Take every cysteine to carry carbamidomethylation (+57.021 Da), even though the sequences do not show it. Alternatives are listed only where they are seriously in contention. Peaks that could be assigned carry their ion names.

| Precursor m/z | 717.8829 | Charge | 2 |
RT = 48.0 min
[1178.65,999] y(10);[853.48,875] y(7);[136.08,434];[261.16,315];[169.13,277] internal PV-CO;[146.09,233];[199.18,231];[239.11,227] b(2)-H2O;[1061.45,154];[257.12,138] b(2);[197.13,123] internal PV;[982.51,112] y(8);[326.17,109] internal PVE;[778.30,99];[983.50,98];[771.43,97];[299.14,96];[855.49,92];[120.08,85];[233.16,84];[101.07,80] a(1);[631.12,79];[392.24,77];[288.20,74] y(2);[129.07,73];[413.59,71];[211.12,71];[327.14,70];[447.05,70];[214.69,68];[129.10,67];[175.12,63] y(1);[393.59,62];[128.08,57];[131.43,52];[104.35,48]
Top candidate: QQPVEPEPLELR (90%)
Modifications: none
Elemental formula: C63H103N17O21
Precursor mass error: -0.1 ppm
Bonds covered: 5 of 11
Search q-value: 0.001
Protein: Uncharacterized protein (GSPATT00002946001, A0DY61)

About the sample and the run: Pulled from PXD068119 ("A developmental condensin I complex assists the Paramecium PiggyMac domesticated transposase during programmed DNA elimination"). The sample comes from Paramecium tetraurelia. Protein cleavage by trypsin. The data come from timsTOF Pro 2.